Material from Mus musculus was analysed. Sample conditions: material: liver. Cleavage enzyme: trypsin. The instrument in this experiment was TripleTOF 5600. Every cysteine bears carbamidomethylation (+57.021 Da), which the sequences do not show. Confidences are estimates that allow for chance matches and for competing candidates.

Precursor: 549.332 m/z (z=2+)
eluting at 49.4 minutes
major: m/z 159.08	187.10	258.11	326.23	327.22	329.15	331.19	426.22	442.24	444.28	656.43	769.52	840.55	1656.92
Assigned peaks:
331.19 y3 +PSK
444.28 y4 +L
656.43 y6 +LV
769.52 y7 +I
840.55 y8 +A
258.11 b3 +DAA
442.24 b5 +AI
Call: DAAAILVLPSK, probability 0.99
Calculated monoisotopic mass: 1096.6492 Da
Explained intensity: 69%
Cleavages seen: 5 of 10
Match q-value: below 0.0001
Observed mass: 1096.649 Da
Stretches of unproven order: D1-A3, L6-V7, P9-K11